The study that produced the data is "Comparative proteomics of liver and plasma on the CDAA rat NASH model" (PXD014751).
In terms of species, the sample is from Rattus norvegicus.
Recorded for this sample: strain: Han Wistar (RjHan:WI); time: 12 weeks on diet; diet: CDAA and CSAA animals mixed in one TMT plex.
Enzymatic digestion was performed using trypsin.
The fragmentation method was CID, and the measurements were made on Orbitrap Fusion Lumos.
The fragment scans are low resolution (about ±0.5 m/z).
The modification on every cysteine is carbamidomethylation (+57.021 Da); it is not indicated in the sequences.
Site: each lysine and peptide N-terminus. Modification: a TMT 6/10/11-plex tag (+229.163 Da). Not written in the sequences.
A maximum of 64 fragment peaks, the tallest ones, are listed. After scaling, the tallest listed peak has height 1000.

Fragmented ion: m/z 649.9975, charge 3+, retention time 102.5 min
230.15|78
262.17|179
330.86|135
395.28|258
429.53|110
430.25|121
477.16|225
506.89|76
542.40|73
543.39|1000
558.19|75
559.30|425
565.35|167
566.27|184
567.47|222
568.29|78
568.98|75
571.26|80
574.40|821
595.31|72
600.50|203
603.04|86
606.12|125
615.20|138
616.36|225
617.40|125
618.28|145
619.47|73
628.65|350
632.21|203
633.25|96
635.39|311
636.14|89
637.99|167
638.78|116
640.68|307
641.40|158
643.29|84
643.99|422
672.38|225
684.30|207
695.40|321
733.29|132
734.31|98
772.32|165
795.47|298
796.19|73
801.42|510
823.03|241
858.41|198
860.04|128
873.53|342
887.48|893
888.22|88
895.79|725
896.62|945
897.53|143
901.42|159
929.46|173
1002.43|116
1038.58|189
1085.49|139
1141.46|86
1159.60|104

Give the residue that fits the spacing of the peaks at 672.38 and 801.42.
The observed gap, 129.04, agrees with the residue mass of glutamate (E), 129.04.

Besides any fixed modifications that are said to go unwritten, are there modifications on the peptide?
No, none to report.

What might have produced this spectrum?
EAELEGATEETVRER, probability 0.99

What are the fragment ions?
330.86 -> y5(2+), 395.28 -> y6(2+) +E, 574.40 -> y10(2+), 795.47 -> y14(2+), 430.25 -> b2 +EA, 672.38 -> b4 +EL, 801.42 -> b5 +E, 858.41 -> b6 +G, 929.46 -> b7 +A, 1159.60 -> b9 +TE, 823.03 -> b13(2+), 887.48 -> b14(2+) +E, 542.40 -> y4-NH3, 571.26 -> b9-H2O(2+), 559.30 -> y4 or b3, 695.40 -> y12(2+) or b11(2+), 643.99 -> p-H2O(3+)

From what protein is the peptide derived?
Methylthioribose-1-phosphate isomerase (Mri1, Q5HZE4), residues 110 to 124.